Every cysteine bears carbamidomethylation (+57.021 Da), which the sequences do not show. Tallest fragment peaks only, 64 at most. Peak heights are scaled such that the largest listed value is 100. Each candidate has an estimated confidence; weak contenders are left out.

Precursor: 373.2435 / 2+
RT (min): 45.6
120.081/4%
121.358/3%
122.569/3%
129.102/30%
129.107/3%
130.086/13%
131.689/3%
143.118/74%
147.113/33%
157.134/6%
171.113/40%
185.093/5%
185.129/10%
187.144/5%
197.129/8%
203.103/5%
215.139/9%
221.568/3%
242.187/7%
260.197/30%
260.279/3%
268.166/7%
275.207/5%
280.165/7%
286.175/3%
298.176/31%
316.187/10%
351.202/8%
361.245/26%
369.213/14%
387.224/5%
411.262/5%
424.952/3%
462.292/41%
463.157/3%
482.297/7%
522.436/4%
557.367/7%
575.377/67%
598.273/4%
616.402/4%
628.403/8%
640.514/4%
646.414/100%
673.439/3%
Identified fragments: 147.113: y1 +K | 260.197: y2 +L | 361.245: y3 +T | 462.292: y4 +T | 575.377: y5 +L | 646.414: y6 +A | 171.113: b2 +VA | 129.102: y1-H2O | 130.086: y1-NH3 | 242.187: y2-H2O | 557.367: y5-H2O | 628.403: y6-H2O | 143.118: a2 | 157.134: int(AL-CO) | 185.093: int(TT-H2O) | 185.129: int(AL) | 187.144: int(LT-CO) | 197.129: int(LT-H2O) | 203.103: int(TT) | 215.139: int(LT) | 268.166: int(ALT-H2O) | 286.175: int(ALT) | 298.176: int(LTT-H2O) | 316.187: int(LTT) | 387.224: int(ALTT)
Peptide call: VALTTLK (almost certain)
Mass error: -2.8 ppm | Matched intensity: 86% | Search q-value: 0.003 | From protein: GATOR complex protein MIOS isoform X1 (LOC113501837, A0A7E5WET2) | Precursor neutral mass: 744.472 Da | Residues the ladder does not order: none

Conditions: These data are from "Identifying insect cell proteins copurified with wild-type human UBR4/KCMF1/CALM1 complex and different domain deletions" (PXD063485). Sample source (organism): Trichoplusia ni. Protease: trypsin. Precursors were fragmented using HCD; instrument: Orbitrap Exploris 480.